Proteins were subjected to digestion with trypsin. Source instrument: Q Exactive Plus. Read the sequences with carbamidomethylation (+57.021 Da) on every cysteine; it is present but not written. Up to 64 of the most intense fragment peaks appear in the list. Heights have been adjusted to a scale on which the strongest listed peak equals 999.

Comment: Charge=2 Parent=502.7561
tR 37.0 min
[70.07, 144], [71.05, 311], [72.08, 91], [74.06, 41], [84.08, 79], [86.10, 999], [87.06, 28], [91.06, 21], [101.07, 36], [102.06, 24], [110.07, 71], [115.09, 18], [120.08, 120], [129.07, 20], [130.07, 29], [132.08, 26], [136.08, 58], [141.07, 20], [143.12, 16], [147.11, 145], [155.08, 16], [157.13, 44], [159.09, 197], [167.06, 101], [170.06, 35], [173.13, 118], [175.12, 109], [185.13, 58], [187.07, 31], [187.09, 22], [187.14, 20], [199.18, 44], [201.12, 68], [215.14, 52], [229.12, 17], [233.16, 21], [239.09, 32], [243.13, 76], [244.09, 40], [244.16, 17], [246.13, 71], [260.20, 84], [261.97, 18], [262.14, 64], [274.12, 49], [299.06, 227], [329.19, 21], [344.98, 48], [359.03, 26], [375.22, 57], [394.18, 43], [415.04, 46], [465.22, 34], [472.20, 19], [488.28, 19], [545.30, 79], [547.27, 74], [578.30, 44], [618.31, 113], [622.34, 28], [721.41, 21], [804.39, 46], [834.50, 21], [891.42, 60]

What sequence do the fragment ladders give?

Precursor (2+) at m/z 502.7561: neutral mass 1003.498 Da.

Start at 19.018 (water plus a proton) and follow the y series from the C-terminus:
y1 147.11: +128.09 = K
y2 262.14: +115.03 = D
y3 375.22: +113.08 = L/I
y5 547.27: +172.05 = tentatively D + G, order unknown
y6 618.31: +71.04 = A
y7 804.39: +186.08 = W
y8 891.42: +87.03 = S
Remaining mass between the last y ion and MH+: 113.08 = L/I

Together the steps give LSWA(172.05 Da)LDK, with each open stretch written as its mass. Any L could be I.

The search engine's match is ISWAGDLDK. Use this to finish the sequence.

GD accounts for the 172.05 gap (calc. 172.048).
Total: 1003.497 Da calculated, 1003.498 Da from the precursor.

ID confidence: 99%
Ions assigned: immonium K-NH3 84.08; immonium L/I 86.10; int(AG-CO) 101.07; int(AG) 129.07; y1 147.11; immonium W 159.09; a2 173.13; b2 201.12; int(DL) 229.12; int(AGD) 244.09; int(SW-CO) 246.13; y2 262.14; int(SW) 274.12; y3 375.22; y7-NH3++ 394.18; y5 547.27; y6 618.31; y7 804.39; y8 891.42